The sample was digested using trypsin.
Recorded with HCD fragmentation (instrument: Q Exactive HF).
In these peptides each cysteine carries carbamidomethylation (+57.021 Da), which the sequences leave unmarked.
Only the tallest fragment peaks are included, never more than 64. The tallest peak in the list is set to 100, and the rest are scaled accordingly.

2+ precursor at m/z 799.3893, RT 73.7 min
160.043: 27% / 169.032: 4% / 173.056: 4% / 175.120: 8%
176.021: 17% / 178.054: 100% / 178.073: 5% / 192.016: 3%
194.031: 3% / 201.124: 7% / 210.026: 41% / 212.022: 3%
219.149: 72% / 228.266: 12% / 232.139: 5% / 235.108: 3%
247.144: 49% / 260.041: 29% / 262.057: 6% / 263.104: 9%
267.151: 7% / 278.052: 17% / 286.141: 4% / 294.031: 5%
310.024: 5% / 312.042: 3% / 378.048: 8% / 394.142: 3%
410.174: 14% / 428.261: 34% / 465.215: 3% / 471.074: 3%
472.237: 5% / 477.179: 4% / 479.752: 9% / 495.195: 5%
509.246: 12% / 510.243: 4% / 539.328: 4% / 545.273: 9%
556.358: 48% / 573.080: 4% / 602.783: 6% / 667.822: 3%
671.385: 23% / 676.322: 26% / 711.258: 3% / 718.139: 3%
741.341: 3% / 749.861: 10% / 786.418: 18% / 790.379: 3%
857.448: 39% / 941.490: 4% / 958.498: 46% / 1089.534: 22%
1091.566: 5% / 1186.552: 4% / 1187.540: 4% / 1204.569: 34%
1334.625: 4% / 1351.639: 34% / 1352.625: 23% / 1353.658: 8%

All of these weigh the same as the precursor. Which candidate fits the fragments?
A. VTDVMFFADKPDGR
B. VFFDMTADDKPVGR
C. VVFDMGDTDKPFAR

B, i.e. VFFDMTADDKPVGR. A count of matched b and y ions gives 4 for A, 19 for B and 3 for C.

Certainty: high
Assigned peaks:
175.120 y(1) +R
232.139 y(2) +G
428.261 y(4) +PV
556.358 y(5) +K
671.385 y(6) +D
786.418 y(7) +D
857.448 y(8) +A
958.498 y(9) +T
479.752 y(9)²⁺
1089.534 y(10) +M
545.273 y(10)²⁺
1204.569 y(11) +D
602.783 y(11)²⁺
1351.639 y(12) +F
676.322 y(12)²⁺
749.861 y(13)²⁺ +F
247.144 b(2) +VF
509.246 b(4) +FD
741.341 b(6) +MT
539.328 y(5)-NH3
1186.552 y(11)-H2O
1187.540 y(11)-NH3
1334.625 y(12)-NH3
219.149 a(2)
790.379 p-H2O²⁺
235.108 int. FD-CO
263.104 int. FD
394.142 int. FDM
410.174 int. FFD
495.195 int. FDMT